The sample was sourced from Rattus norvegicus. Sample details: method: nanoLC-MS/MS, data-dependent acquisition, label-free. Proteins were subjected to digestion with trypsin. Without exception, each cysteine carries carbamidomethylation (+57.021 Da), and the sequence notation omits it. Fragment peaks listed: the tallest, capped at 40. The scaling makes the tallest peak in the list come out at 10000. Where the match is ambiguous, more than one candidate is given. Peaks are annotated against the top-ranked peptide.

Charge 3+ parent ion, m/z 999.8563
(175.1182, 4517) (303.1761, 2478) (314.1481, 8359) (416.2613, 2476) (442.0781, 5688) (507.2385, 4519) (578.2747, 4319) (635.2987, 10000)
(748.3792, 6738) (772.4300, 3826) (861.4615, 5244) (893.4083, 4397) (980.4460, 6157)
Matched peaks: 507.24 -> y5, 578.27 -> y6 +A, 635.30 -> y7 +G, 748.38 -> y8 +L, 861.46 -> y9 +L, 893.41 -> b8, 980.45 -> b9 +S
Sequence: KAETNMAFSPFSIASLLTQVLLGAGDSTK
Confidence: 90%
Mods: none
Chemical formula: C133H217N33O43S
Calculated mass: 2996.5529 Da
Share of listed intensity explained: 60%
Cleavages seen: 7 of 28
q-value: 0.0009
Protein: Plasma protease C1 inhibitor (Serping1, Q6P734)
Species: Rattus norvegicus
Precursor neutral mass: 2996.547 Da